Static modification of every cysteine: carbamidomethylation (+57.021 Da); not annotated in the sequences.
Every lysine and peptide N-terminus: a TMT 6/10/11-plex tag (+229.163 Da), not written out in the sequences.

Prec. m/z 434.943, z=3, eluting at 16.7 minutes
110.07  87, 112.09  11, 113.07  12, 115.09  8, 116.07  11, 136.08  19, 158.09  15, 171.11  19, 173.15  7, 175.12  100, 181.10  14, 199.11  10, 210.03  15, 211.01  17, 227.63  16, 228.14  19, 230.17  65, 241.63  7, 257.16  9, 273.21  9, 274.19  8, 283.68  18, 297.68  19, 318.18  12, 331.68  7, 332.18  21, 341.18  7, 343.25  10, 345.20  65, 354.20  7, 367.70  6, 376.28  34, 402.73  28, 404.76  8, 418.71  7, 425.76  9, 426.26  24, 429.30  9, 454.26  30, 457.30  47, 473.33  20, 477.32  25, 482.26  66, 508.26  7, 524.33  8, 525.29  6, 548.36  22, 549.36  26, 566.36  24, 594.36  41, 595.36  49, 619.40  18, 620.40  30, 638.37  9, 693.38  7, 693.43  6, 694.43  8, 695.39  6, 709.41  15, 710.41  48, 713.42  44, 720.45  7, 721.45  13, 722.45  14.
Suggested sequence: not identified
Observed mass: 1301.807 Da

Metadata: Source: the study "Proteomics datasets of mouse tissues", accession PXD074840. In terms of species, the sample is from Mus musculus. Recorded for this sample: strain: C57BL/6N; sex: male and female mixed in TMT set. The protease used was trypsin. Mass spectrometer: Orbitrap Exploris 240. Fragmentation method: HCD.